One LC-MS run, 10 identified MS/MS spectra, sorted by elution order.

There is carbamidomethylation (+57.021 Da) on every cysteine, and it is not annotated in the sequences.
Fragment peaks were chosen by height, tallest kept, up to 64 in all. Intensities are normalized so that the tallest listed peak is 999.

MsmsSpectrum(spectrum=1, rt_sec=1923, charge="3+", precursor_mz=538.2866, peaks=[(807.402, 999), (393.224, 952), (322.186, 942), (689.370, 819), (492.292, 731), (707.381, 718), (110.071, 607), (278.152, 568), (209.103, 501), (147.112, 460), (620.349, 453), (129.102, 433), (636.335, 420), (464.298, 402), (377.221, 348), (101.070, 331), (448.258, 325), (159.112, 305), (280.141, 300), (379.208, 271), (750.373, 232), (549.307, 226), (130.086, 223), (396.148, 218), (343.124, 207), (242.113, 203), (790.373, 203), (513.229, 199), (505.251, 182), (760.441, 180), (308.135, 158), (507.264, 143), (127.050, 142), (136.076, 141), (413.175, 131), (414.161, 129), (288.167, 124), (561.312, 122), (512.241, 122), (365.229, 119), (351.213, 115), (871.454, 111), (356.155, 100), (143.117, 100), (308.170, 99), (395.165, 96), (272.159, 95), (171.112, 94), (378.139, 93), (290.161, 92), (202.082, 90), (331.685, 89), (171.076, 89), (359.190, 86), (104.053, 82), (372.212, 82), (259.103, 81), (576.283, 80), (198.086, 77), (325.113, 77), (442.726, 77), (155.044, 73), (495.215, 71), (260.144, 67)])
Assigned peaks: y1 +K at 147.11; y2 +M at 278.15; y3 +V at 377.22; y4 +A at 448.26; y5 +T at 549.31; y6 +S at 636.34; y7 +N at 750.37; y8 +G at 807.40; b3 +IAH at 322.19; b4 +A at 393.22; b5 +V at 492.29; b6 +Q at 620.35; b7 +S at 707.38; y1-H2O at 129.10; y1-NH3 at 130.09; y2-H2O at 260.14; y8-NH3 at 790.37; b7-H2O at 689.37; a4 at 365.23; a5 at 464.30; AV-CO internal at 143.12; AV internal at 171.11; NS internal at 202.08; AH internal at 209.10; GNS internal at 259.10; TAV internal at 272.16; AHA internal at 280.14; HAV internal at 308.17; STAV internal at 359.19; AHAV internal at 379.21; imm. Q at 101.07; imm. M at 104.05; imm. H at 110.07
Possible identities:
#1 IAHAVQSVGNSTAVMK 0.99
Modified residues: none
Chemical formula: C68H117N21O22S
Calculated mass: 1611.8403 Da
Bonds covered: 13 of 15

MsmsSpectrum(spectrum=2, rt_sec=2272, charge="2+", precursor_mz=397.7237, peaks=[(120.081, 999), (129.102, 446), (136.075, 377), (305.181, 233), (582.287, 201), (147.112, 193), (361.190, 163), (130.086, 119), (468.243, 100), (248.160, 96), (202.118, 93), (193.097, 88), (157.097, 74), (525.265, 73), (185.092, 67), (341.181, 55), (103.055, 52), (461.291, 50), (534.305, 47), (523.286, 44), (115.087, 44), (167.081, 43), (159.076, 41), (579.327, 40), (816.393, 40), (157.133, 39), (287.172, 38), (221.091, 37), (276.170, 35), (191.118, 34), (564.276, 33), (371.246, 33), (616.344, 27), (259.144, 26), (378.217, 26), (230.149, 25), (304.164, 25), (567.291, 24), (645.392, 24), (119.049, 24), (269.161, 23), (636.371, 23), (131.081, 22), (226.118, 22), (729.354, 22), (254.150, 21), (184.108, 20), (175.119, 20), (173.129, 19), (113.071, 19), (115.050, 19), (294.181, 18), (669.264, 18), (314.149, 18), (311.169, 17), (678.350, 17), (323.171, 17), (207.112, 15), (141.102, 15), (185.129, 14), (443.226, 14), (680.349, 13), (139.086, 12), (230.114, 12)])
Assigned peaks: y1 +K at 147.11; y2 +F at 294.18; y5 +SAA at 523.29; y6 +L at 636.37; b2 +AS at 159.08; y1-H2O at 129.10; y1-NH3 at 130.09; b3-H2O at 254.15; b4-H2O at 341.18; a2 at 131.08; SAA internal at 230.11; imm. F at 120.08
Possible identities:
#1 ASLSAAFK 0.85
Modified residues: none
Chemical formula: C36H59N9O11
Calculated mass: 793.4334 Da
Bonds covered: 4 of 7
Probable co-eluting peptide: FKPSFGGYGTK (3+, m/z 396.87): y2 at 248.16; b2 at 276.17; y3 at 305.18; y4 at 468.24; y5 at 525.27; y6 at 582.29; y7 at 729.35; y8 at 816.39

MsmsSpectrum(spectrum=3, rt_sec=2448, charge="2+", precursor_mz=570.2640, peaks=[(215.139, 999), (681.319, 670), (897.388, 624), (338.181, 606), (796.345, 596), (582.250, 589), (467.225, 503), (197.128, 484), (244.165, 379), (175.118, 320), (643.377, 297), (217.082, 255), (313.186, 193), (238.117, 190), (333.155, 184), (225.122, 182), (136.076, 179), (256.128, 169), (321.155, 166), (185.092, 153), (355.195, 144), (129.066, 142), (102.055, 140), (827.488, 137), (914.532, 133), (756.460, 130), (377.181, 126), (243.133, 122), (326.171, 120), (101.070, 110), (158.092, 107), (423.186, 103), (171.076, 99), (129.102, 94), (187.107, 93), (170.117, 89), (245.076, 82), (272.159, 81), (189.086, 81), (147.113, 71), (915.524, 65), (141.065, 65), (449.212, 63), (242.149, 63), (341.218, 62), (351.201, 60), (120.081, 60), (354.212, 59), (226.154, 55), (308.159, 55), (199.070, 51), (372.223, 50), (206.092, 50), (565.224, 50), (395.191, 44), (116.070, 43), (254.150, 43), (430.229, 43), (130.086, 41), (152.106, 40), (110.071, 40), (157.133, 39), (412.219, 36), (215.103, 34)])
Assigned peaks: y1 +R at 175.12; y2 +Y at 338.18; y3 +E at 467.23; y4 +D at 582.25; y5 +V at 681.32; y6 +D at 796.35; y7 +T at 897.39; b2 +EL at 243.13; y1-NH3 at 158.09; y2-NH3 at 321.16; y3-H2O at 449.21; y4-NH3 at 565.22; b2-H2O at 225.12; b3-H2O at 326.17; a1 at 102.06; a2 at 215.14; DV-CO internal at 187.11; TD-CO internal at 189.09; TD-H2O internal at 199.07; DV internal at 215.10; TD internal at 217.08; DE internal at 245.08; imm. Y at 136.08
Possible identities:
#1 ELTDVDEYR 0.99
Modified residues: none
Chemical formula: C48H74N12O20
Calculated mass: 1138.5142 Da
Bonds covered: 7 of 8

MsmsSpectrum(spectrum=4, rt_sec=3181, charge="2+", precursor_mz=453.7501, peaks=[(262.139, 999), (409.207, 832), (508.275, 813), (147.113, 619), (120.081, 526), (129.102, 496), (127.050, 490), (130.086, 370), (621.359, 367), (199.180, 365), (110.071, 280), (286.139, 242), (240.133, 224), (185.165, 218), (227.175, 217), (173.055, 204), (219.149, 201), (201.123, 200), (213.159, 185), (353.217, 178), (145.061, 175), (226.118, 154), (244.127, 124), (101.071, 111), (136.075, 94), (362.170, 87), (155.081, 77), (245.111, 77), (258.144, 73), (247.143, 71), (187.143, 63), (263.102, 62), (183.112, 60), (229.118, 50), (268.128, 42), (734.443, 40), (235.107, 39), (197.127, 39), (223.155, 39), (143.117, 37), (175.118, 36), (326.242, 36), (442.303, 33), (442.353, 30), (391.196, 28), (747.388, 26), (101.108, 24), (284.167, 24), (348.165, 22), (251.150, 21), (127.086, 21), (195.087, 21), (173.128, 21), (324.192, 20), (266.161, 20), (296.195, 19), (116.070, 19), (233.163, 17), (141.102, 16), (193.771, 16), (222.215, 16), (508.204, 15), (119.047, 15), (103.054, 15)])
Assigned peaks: y1 +K at 147.11; y2 +D at 262.14; y3 +F at 409.21; y4 +V at 508.28; y5 +I at 621.36; y6 +L at 734.44; b2 +GD at 173.06; b3 +L at 286.14; y1-H2O at 129.10; y1-NH3 at 130.09; y2-H2O at 244.13; y2-NH3 at 245.11; y3-H2O at 391.20; b3-H2O at 268.13; a2 at 145.06; a3 at 258.14; IV-CO internal at 185.17; LI-CO internal at 199.18; DL-CO internal at 201.12; IV internal at 213.16; VF-CO internal at 219.15; LI internal at 227.18; DL internal at 229.12; FD-CO internal at 235.11; VF internal at 247.14; FD internal at 263.10; LIV internal at 326.24; VFD internal at 362.17; imm. K at 101.11; imm. F at 120.08
Possible identities:
#1 GDLIVFDK 0.99
Modified residues: none
Chemical formula: C42H67N9O13
Calculated mass: 905.4858 Da
Bonds covered: 6 of 7

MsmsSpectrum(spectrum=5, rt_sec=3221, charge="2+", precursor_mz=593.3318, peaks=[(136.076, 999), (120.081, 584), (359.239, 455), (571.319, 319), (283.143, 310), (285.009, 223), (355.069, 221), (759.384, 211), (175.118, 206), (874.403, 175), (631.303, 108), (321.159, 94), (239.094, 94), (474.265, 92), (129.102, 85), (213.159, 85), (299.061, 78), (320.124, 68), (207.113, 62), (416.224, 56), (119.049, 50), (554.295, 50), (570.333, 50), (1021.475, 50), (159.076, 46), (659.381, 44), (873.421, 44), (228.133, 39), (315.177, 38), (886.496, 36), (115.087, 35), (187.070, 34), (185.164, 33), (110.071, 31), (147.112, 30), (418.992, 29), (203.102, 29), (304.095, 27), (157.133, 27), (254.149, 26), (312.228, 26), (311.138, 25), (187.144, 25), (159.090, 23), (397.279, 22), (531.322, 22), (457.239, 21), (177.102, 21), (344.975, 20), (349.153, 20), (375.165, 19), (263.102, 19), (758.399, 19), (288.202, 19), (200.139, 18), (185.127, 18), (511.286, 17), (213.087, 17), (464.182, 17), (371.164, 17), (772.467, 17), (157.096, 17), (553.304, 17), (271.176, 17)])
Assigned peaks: y1 +R at 175.12; y2 +I at 288.20; y5 +VSG at 531.32; y6 +Q at 659.38; y7 +I at 772.47; b2 +DA at 187.07; y2-NH3 at 271.18; a2 at 159.08
Possible identities:
#1 DALNIQVSGIR 0.90
Modified residues: none
Chemical formula: C50H88N16O17
Calculated mass: 1184.6513 Da
Bonds covered: 6 of 10
Probable co-eluting peptide: YFDGMPNALR (2+, m/z 592.28): b2 at 311.14; y3 at 359.24; y5 at 570.33; y7 at 758.40; y8 at 873.42

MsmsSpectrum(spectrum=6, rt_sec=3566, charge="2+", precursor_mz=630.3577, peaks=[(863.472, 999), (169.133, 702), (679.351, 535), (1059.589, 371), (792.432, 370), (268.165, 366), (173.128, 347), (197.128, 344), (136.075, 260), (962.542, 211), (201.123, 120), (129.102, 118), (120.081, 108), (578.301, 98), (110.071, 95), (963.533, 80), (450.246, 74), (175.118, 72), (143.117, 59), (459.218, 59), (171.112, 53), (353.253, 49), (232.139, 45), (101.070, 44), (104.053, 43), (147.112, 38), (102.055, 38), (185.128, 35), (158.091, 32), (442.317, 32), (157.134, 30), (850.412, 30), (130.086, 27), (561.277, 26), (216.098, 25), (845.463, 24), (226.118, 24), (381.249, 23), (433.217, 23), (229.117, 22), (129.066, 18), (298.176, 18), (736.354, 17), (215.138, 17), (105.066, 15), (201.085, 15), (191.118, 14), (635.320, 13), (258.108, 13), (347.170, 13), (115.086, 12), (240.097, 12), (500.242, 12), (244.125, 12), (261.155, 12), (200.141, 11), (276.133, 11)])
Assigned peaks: y1 +R at 175.12; y2 +G at 232.14; y4 +FA at 450.25; y5 +Q at 578.30; y6 +T at 679.35; y7 +I at 792.43; y8 +A at 863.47; y9 +V at 962.54; y10 +P at 1059.59; b2 +SL at 201.12; b3 +P at 298.18; y1-NH3 at 158.09; y4-NH3 at 433.22; y5-NH3 at 561.28; y8-H2O at 845.46; a2 at 173.13; AG internal at 129.07; VA-CO internal at 143.12; AI-CO internal at 157.13; PV-CO internal at 169.13; VA internal at 171.11; AI internal at 185.13; PV internal at 197.13; IT internal at 215.14; PVA internal at 268.17; QF internal at 276.13; QFA internal at 347.17; LPVA internal at 381.25; imm. Q at 101.07; imm. F at 120.08
Possible identities:
#1 SLPVAITQFAGR 0.99
Modified residues: none
Chemical formula: C57H94N16O16
Calculated mass: 1258.7034 Da
Bonds covered: 9 of 11

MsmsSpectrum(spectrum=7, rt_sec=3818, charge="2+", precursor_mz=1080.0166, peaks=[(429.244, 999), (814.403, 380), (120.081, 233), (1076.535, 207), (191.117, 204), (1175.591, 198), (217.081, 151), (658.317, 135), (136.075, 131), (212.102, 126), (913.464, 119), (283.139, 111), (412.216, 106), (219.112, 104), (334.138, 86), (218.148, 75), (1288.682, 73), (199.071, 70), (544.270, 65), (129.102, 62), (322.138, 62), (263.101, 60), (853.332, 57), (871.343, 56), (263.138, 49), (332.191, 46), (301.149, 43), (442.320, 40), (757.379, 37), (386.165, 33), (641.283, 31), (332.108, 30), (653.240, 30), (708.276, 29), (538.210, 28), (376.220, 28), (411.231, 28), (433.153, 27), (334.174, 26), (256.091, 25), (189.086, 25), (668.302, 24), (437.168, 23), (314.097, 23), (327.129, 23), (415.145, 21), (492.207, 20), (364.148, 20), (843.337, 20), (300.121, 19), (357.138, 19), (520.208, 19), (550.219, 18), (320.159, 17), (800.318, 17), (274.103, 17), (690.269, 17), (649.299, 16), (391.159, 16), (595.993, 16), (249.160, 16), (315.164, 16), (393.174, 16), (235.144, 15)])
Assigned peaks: y2 +AK at 218.15; y3 +N at 332.19; y4 +P at 429.24; y5 +D at 544.27; y6 +N at 658.32; y7 +V at 757.38; y8 +G at 814.40; y9 +V at 913.46; y10 +Y at 1076.54; y11 +V at 1175.59; y12 +I at 1288.68; b2 +AF at 219.11; b3 +D at 334.14; b5 +TD at 550.22; b7 +TG at 708.28; b8 +Y at 871.34; y1-H2O at 129.10; y3-NH3 at 315.16; y4-H2O at 411.23; y4-NH3 at 412.22; y6-NH3 at 641.28; b7-H2O at 690.27; b8-H2O at 853.33; a2 at 191.12; DT-CO internal at 189.09; DT-H2O internal at 199.07; PN internal at 212.10; DT internal at 217.08; VY-CO internal at 235.14; DTG-H2O internal at 256.09; FD internal at 263.10; VY internal at 263.14; DTG internal at 274.10; PNA internal at 283.14; DTD-H2O internal at 314.10; YVG internal at 320.16; TGY internal at 322.14; NDP internal at 327.13; DTD internal at 332.11; GYI internal at 334.17; FDT internal at 364.15; YIV internal at 376.22; GVND internal at 386.17; DTDT internal at 433.15; DTGY internal at 437.17; imm. F at 120.08; imm. Y at 136.08
Possible identities:
#1 AFDTDTGYIVYVGVNDPNAK 0.99
Modified residues: none
Chemical formula: C97H143N23O33
Calculated mass: 2158.0219 Da
Bonds covered: 15 of 19

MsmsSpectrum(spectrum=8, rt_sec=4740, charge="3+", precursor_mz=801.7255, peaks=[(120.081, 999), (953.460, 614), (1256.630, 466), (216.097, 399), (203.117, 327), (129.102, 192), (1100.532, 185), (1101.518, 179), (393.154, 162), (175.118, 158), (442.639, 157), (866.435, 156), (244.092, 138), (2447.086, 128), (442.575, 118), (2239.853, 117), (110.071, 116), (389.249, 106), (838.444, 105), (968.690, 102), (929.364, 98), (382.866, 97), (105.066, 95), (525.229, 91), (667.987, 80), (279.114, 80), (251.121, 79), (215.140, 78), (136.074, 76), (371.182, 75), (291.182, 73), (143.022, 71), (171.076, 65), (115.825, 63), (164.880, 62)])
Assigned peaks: y1 +R at 175.12; y3 +LT at 389.25; y7 at 866.44; y8 +S at 953.46; y9 +F at 1100.53; y11 +GV at 1256.63; b2 +FM at 279.11; b3 +N at 393.15; a2 at 251.12; LT internal at 215.14; EN-CO internal at 216.10; EN internal at 244.09; imm. F at 120.08; imm. Y at 136.07
Possible identities:
#1 FMNVEGENLIGVFSANEYLTR 0.90
Modified residues: none
Chemical formula: C107H163N27O34S
Calculated mass: 2402.1576 Da
Bonds covered: 8 of 20

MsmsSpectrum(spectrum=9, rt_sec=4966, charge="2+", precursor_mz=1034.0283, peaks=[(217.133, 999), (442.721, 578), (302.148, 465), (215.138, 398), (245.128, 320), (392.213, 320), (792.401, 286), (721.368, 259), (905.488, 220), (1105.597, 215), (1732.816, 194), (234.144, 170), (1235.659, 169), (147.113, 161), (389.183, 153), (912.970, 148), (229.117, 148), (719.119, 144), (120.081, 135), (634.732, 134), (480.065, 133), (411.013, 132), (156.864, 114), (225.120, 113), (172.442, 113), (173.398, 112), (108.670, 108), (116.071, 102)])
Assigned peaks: y1 +K at 147.11; y2 +S at 234.14; y4 +SA at 392.21; y7 +SIE at 721.37; y8 +A at 792.40; y9 +I at 905.49; y11 +SL at 1105.60; y18^2 at 912.97; b2-H2O at 225.12; a2 at 215.14; PFG internal at 302.15; PFGS internal at 389.18; imm. F at 120.08
Possible identities:
#1 ELPFGSTTESLIASIESASK 0.90
Modified residues: none
Chemical formula: C90H147N21O34
Calculated mass: 2066.0419 Da
Bonds covered: 8 of 19

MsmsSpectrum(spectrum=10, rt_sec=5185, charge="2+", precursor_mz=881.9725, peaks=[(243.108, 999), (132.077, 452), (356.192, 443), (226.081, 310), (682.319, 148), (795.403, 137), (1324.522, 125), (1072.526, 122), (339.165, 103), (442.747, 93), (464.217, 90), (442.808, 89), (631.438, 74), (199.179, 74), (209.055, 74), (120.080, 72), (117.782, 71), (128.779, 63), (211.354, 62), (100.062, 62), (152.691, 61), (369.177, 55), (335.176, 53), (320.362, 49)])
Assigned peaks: y3 +GMK at 335.18; y4 +E at 464.22; y6 +AF at 682.32; y7 +L at 795.40; b2 +NQ at 243.11; b3 +L at 356.19; b2-NH3 at 226.08; b3-NH3 at 339.17; imm. F at 120.08
Possible identities:
#1 NQLLADISILAFEGMK 0.90
Modified residues: none
Chemical formula: C79H131N19O24S
Calculated mass: 1761.9335 Da
Bonds covered: 6 of 15

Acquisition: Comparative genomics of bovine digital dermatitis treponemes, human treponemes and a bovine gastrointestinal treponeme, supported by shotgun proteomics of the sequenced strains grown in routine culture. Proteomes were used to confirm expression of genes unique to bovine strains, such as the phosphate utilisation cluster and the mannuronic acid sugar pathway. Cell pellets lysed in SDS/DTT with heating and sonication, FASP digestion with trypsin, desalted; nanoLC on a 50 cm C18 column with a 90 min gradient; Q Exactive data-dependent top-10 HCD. Experimental condition: material: cell pellet. The peptides result from digestion with trypsin. The peptides were measured on Q Exactive.